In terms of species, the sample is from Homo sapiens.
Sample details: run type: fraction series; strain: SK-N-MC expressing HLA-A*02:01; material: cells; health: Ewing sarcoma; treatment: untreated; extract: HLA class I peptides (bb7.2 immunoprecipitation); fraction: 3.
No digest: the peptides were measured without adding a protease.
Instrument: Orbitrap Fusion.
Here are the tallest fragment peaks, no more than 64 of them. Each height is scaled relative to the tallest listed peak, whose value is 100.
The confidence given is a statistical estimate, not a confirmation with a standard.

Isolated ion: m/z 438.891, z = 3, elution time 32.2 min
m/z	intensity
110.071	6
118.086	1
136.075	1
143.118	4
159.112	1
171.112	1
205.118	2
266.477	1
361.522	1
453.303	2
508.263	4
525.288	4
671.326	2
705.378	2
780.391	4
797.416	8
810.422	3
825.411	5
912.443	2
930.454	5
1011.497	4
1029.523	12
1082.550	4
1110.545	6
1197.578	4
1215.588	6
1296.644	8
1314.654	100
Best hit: GLDPRRDYHSV, 0.99
PTMs: none
Elemental formula: C56H87N19O18
Cleavages seen: 5 of 10
From protein: Transcription factor AP-2-beta (TFAP2B, Q92481)
Species: Homo sapiens
Neutral mass: 1313.651 Da
Ion assignments: p = 1314.654, y8 = 1029.523, immonium H = 110.071, b9 = 1110.545, internal PRRDYH = 825.411, a9 = 1082.550, a2 = 143.118, b10 = 1197.578, internal DPRR = 525.288, b7 = 810.422, y2 = 205.118, immonium Y = 136.075, b2 = 171.112, y1 = 118.086